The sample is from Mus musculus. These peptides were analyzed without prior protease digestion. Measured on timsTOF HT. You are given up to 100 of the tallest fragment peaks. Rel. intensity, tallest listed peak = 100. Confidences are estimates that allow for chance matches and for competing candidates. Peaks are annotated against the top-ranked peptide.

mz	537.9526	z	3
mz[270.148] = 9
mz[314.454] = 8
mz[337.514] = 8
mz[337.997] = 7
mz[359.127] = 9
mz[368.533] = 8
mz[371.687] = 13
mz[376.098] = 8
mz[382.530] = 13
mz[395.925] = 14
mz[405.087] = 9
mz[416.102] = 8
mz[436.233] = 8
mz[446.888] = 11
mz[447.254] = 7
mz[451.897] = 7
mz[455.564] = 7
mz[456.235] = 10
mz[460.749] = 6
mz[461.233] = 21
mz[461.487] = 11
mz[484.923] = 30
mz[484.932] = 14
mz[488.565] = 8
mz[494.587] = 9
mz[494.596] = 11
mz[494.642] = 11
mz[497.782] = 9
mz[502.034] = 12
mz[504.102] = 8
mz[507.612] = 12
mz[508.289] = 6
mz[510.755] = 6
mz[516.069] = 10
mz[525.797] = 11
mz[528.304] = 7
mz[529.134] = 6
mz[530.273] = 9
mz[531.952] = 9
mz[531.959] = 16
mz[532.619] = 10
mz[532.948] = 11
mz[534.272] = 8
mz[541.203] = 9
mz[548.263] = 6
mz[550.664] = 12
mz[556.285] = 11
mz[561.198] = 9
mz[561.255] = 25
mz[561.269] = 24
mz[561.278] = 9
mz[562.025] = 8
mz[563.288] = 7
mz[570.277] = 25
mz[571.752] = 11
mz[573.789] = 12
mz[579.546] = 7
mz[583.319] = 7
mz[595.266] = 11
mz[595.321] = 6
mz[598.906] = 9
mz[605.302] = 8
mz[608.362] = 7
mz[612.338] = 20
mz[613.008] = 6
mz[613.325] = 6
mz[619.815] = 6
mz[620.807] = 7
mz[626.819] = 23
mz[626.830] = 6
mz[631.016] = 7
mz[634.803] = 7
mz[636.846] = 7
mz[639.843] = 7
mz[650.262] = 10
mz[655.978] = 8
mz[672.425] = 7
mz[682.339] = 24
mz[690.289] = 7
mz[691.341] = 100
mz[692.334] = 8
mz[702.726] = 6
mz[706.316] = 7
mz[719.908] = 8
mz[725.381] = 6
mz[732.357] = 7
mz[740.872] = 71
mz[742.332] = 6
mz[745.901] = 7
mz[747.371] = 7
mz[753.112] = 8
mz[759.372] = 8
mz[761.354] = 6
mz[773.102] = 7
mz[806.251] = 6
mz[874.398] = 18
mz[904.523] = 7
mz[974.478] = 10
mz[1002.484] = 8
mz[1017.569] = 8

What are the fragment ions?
[(561.27, "b5"), (759.37, "b7"), (874.40, "b8"), (1002.48, "b9"), (570.28, "b10(2+)"), (626.82, "b11(2+)"), (691.34, "b12(2+)"), (740.87, "b13(2+)"), (742.33, "b7-NH3"), (682.34, "b12-H2O(2+)"), (732.36, "b13-NH3(2+)"), (531.95, "parent-H2O(3+)"), (508.29, "int(KHIE)")]

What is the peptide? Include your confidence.
SDRTTPTDKHIEVL
Reliability: 99%
Other candidates: -

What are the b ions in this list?
b5, b7, b8, b9, b10, b11, b12 and b13.